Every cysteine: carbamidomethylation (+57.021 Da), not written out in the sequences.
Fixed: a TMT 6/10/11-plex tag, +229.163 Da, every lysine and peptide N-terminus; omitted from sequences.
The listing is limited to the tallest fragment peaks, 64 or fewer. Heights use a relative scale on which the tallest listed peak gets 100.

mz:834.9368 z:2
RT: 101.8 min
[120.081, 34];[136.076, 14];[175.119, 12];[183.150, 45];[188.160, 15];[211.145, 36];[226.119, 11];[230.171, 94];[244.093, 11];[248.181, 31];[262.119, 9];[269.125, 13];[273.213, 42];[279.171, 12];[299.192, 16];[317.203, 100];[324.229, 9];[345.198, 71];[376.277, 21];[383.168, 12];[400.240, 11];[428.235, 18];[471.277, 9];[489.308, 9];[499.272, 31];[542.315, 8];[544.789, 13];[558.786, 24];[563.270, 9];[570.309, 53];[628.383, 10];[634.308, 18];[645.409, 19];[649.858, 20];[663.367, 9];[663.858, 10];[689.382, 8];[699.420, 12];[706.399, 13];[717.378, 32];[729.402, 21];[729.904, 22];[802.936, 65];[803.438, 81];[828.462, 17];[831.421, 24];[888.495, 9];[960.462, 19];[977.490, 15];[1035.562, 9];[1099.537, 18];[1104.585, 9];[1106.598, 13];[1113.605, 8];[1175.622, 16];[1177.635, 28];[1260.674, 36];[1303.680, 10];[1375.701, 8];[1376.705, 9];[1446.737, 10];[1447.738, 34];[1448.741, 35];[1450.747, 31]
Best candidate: DM(ox)AAFNERPIIF
Reliability: 99%
Next best: none in contention
Mods: oxidation on M2 | Chemical formula: C73[13C]4H118N17[15N]O21S | Mass error: +2.8 ppm | Bond coverage: 8 of 11 | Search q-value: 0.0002 | Source protein: NADP-dependent malic enzyme (Me1, P06801) | Order taken from the database: N6-E7, P9-I10, I11-F12
Ions assigned: F immonium = 120.081, whole tag = 230.171, y2 = 279.171, a1 = 317.203, internal PII = 324.229, b1 = 345.198, b2-CH4SO = 428.235, y4 = 489.308, b3-CH4SO = 499.272, b3 = 563.270, b4-CH4SO = 570.309, y5-NH3 = 628.383, b4 = 634.308, y5 = 645.409, b5-CH4SO = 717.378, precursor-CH4SO(2+) = 802.936, precursor-CH4SO(2+) iso1 = 803.438, b6-CH4SO = 831.421, y7 = 888.495, b7-CH4SO = 960.462, y8 = 1035.562, y9 = 1106.598, y10 = 1177.635, y11-CH4SO = 1260.674

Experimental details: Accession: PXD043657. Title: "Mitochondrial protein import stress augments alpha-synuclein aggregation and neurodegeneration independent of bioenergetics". Sample organism: Mus musculus. Sample conditions: material: spinal cord, Triton X-100 insoluble fraction; extract: 0.5% Triton X-100 insoluble fraction. Cleavage enzyme: trypsin. Analysis was carried out on Orbitrap Fusion Lumos.